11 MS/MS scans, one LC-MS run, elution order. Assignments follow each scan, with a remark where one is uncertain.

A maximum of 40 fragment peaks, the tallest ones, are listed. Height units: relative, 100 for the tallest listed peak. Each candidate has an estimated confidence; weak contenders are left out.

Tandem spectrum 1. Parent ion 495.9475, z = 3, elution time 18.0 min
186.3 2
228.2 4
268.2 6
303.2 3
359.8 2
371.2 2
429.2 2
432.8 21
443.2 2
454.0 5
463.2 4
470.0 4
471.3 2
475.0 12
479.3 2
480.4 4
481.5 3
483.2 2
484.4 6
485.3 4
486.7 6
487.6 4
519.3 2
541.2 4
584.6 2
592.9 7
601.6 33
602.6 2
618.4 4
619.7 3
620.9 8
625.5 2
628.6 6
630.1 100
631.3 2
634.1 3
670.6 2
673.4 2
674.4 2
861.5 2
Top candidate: VKPDK(cam)SGVVTDGVK, probability 0.25; alternatively (cam)-VKPDKSGVVTDGVK, probability 0.25; alternatively VKPD(cam)KSGVVTDGVK, probability 0.15; alternatively VK(cam)PDKSGVVTDGVK, probability 0.10
Too few site-determining ions to place the modification firmly.
Observed mass: 1484.821 Da
Labelled peaks, assuming the first: 303.2 -> y3+ | 618.4 -> y6+ | 861.5 -> y9+ | 630.1 -> y12++ | 484.4 -> b9++ | 475.0 -> b9-H2O++

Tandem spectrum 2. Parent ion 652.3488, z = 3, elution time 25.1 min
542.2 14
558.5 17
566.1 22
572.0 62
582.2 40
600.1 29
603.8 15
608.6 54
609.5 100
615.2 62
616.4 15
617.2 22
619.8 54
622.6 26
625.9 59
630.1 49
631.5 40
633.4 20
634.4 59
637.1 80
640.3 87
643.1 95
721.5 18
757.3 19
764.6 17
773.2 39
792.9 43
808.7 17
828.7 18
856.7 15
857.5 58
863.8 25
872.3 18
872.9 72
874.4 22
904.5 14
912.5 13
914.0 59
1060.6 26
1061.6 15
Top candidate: not identified
Observed mass: 1954.025 Da

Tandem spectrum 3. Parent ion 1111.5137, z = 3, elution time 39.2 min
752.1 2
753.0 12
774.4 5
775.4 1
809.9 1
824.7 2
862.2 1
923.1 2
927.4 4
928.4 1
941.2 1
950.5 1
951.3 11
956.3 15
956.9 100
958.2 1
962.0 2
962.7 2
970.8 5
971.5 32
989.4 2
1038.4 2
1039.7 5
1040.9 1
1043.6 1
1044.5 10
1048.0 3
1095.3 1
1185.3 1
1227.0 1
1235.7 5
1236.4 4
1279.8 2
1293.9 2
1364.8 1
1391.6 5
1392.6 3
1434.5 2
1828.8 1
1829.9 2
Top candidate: SDFDPGQDTYQHPPKDSSGQRVDVSPTSQR selected as M+1, probability 0.35
Observed mass: 3331.519 Da (M+1 peak)
Labelled peaks: 774.4 -> y7+ | 970.8 -> y18++ | 1039.7 -> y19++ | 1235.7 -> y22++ | 956.9 -> y26+++ | 1391.6 -> b12+ | 1828.8 -> b16+ | 1279.8 -> b23++ | 1236.4 -> b11-H2O+ | 775.4 -> y7+ isotope | 1392.6 -> b12+ isotope

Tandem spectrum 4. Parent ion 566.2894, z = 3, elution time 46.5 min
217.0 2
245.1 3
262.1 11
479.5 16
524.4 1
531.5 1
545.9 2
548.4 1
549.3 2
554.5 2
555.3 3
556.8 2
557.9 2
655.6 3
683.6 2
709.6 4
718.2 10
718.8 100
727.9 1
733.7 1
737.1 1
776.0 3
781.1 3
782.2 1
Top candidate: none found
Observed mass: 1695.846 Da

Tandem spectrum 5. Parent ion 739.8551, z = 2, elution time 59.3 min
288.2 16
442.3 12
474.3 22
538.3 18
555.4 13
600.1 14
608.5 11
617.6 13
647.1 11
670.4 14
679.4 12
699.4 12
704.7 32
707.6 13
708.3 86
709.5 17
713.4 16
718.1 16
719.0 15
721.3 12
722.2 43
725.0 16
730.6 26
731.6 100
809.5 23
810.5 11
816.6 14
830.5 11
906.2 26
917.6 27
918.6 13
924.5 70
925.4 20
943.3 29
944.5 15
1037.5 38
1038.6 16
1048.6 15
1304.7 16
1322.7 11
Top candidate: APSWIDTGLSEM(ox)R, probability 0.85
Modifications: oxidation on M12 | Calculated mass: 1477.6871 Da | Explained intensity: 40% | Observed mass: 1477.696 Da
Labelled peaks: 538.3 -> y4+ | 708.3 -> y6+ | 809.5 -> y7+ | 924.5 -> y8+ | 1037.5 -> y9+ | 704.7 -> y12++ | 442.3 -> b4+ | 555.4 -> b5+ | 670.4 -> b6+ | 1304.7 -> b12+ | 647.1 -> y11-H2O++ | 925.4 -> y8+ isotope | 1038.6 -> y9+ isotope

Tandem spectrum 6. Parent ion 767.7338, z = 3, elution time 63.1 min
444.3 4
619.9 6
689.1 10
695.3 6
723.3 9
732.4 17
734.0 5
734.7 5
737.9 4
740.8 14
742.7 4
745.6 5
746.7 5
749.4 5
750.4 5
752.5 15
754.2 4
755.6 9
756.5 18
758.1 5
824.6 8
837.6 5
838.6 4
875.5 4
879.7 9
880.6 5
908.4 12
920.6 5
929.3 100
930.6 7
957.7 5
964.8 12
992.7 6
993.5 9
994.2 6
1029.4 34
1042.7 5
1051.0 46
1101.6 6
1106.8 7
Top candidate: VTNEPILAFSQGSPERDALQ(deam)K, probability 0.25; alternatively VTNEPILAFSQ(deam)GSPERDALQK, probability 0.10
Too few site-determining ions to place the modification firmly.
Observed mass: 2300.180 Da
Labelled peaks, assuming the first: 732.4 -> y13++ | 824.6 -> y15++ | 929.3 -> y17++ | 994.2 -> y18++ | 1051.0 -> y19++ | 444.3 -> b4+ | 723.3 -> y13-H2O++ | 749.4 -> b7-H2O+

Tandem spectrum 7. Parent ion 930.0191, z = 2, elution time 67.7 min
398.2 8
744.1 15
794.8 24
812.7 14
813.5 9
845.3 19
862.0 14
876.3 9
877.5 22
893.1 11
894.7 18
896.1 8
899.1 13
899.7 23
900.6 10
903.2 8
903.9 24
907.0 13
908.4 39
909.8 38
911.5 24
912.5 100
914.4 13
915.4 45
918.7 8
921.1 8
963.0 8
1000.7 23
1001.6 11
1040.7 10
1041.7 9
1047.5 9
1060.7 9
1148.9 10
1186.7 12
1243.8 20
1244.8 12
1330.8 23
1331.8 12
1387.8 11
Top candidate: (cam)-LTGSLSGWTSPKDVILK, probability 0.85
Modifications: carbamidomethylation on the N-terminus | Calculated mass: 1858.0200 Da | Explained intensity: 37% | Observed mass: 1858.024 Da
Labelled peaks: 812.7 -> y7+ | 899.7 -> y8+ | 1000.7 -> y9+ | 1186.7 -> y10+ | 1243.8 -> y11+ | 1330.8 -> y12+ | 794.8 -> y15++ | 845.3 -> y16++ | 1047.5 -> b10+ | 1387.8 -> b13+ | 744.1 -> b14++ | 398.2 -> b4-H2O+ | 921.1 -> p-H2O++ | 813.5 -> y7+ isotope | 900.6 -> y8+ isotope | 1001.6 -> y9+ isotope | 1244.8 -> y11+ isotope | 1331.8 -> y12+ isotope

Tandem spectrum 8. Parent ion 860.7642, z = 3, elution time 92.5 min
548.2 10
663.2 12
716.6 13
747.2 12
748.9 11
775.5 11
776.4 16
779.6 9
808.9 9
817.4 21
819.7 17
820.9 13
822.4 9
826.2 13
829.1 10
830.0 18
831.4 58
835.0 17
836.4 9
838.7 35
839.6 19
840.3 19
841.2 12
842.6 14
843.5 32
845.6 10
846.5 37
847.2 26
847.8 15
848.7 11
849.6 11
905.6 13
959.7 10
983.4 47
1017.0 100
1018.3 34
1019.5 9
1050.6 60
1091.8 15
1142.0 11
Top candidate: (carb)-LSVVDQEKVDKFMIELDGTENK, probability 0.15; alternatively LSVVDQEK(carb)VDKFMIELDGTENK, probability 0.10; alternatively LSVVDQEKVDK(carb)FMIELDGTENK, probability 0.10
Too few site-determining ions to place the modification firmly.
Observed mass: 2579.271 Da
Labelled peaks, assuming the first: 548.2 -> y5+ | 663.2 -> y6+ | 776.4 -> y7+ | 1018.3 -> y9+ | 808.9 -> y21+++ | 716.6 -> b12++ | 838.7 -> b14++ | 959.7 -> b16++ | 1017.0 -> b17++

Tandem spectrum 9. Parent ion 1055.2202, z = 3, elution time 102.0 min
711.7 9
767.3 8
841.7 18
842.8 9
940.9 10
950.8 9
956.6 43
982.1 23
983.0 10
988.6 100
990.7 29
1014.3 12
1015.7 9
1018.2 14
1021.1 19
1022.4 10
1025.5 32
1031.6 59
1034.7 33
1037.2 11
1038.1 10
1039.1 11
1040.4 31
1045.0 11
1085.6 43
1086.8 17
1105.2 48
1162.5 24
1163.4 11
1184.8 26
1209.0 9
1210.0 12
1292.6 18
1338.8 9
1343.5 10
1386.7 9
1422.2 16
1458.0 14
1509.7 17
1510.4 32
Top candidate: (cam)-QIIVEEAKQILVGDIGDTVEDPYTSFVK, probability 0.15; alternatively QIIVEEAK(cam)QILVGDIGDTVEDPYTSFVK, probability 0.05; alternatively QIIVE(cam)EAKQILVGDIGDTVEDPYTSFVK, probability 0.05; alternatively QIIVEE(cam)AKQILVGDIGDTVEDPYTSFVK, probability 0.05
Too few site-determining ions to place the modification firmly.
Observed mass: 3162.639 Da
Labelled peaks, assuming the first: 841.7 -> y7+ | 956.6 -> y8+ | 1085.6 -> y9+ | 1184.8 -> y10+ | 1458.0 -> y13+ | 1034.7 -> y19++ | 1210.0 -> b10+ | 1422.2 -> b12+ | 711.7 -> b12++ | 990.7 -> b18++ | 1040.4 -> b19++ | 1162.5 -> b21++ | 1292.6 -> b23++ | 1509.7 -> b27++ | 950.8 -> b8-H2O+ | 842.8 -> y7+ isotope | 1086.8 -> y9+ isotope

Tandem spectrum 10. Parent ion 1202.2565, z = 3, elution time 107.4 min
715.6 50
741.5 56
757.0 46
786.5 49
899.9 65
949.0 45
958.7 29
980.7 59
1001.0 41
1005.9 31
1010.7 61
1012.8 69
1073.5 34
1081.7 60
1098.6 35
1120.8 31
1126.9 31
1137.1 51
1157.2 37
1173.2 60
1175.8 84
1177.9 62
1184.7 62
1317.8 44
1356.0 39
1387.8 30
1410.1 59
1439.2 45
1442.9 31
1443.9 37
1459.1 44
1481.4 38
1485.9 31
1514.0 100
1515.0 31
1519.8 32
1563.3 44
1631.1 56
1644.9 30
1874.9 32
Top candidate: SSRDQALAEQC(cam)LSALTQC(cam)AASGDGNILALAVDAAR selected as M+1, probability 0.75; alternatively SSRDQALAEQC(cam)LSALTQC(cam)AASGDGN(deam)ILALAVDAAR, probability 0.05
Observed mass: 3603.748 Da (M+1 peak)
Labelled peaks, assuming the first: 715.6 -> y7+ | 899.9 -> y9+ | 1012.8 -> y10+ | 1126.9 -> y11+ | 1356.0 -> y14+ | 1442.9 -> y15+ | 1514.0 -> y16+ | 1387.8 -> y27++ | 1173.2 -> y34+++ | 958.7 -> b9+ | 1631.1 -> b15+ | 1010.7 -> b18++ | 1081.7 -> b20++ | 1410.1 -> b27++ | 1515.0 -> y16+ isotope

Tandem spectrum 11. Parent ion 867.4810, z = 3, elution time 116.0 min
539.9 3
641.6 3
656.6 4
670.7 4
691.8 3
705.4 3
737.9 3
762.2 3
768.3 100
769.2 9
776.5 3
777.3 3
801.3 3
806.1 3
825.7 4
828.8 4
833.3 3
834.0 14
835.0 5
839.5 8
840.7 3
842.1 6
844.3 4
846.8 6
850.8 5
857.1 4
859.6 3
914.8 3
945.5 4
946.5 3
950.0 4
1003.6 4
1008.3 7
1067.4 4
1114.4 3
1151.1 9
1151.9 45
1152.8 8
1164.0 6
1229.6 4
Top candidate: not identified
Observed mass: 2599.421 Da

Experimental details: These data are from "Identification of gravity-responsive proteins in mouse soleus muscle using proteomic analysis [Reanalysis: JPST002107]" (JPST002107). Source species: Mus musculus. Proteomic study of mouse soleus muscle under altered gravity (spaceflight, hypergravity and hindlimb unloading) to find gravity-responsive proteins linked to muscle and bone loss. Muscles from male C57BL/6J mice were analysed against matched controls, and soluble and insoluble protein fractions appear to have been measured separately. Soleus muscle proteins, apparently split into soluble and insoluble fractions, tryptic digestion, LC-MS/MS data-dependent acquisition on LTQ Orbitrap Elite; Mascot search against UniProt, 1% FDR; label-free quantification in Progenesis. enzyme=trypsin. Mass spectrometer: LTQ Orbitrap Elite. Fragmentation method: CID. MS2 resolution: low (0.5 m/z tolerance).